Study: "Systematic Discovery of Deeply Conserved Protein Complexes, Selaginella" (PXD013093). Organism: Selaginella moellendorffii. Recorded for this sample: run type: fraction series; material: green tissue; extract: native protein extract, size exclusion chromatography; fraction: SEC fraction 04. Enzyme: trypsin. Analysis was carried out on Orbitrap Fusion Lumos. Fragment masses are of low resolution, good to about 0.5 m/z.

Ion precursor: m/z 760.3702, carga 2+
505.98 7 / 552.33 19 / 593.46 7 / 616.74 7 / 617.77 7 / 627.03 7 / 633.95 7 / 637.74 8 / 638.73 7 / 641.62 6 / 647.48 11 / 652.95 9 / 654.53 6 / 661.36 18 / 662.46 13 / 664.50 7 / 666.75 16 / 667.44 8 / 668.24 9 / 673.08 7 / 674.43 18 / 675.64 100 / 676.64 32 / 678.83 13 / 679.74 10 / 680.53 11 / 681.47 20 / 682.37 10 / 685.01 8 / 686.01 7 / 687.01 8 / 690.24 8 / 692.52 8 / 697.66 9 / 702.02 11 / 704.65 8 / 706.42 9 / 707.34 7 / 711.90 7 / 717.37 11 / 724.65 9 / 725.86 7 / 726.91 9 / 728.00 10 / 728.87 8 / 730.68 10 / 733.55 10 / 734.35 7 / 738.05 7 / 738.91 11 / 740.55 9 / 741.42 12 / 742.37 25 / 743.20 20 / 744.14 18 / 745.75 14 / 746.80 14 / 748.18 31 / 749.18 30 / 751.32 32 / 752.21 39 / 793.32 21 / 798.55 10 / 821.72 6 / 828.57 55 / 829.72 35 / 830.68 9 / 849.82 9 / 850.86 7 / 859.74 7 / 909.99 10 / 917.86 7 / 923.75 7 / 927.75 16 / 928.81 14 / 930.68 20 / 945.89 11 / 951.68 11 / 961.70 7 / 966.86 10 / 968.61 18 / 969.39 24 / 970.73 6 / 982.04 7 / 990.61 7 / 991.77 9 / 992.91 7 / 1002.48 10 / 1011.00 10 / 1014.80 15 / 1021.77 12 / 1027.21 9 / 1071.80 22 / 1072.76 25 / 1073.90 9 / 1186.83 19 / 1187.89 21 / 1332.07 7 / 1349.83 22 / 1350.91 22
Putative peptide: AVYDGSVFEYLEK
Conf.: 0.99
Modified residues: none
Elemental formula: C71H102N14O23
Theoretical neutral mass: 1518.7242 Da
Cleavages seen: 8 of 12
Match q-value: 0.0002
Precursor neutral mass: 1518.726 Da
Explained peaks: 552.33 y4, 681.47 y5, 828.57 y6, 927.75 y7, 1014.80 y8, 1071.80 y9, 1186.83 y10, 1349.83 y11, 675.64 y11(2+), 593.46 b6, 692.52 b7, 968.61 b9, 674.43 b7-H2O, 751.32 p-H2O(2+), 682.37 y5 isotope, 829.72 y6 isotope, 1350.91 y11 isotope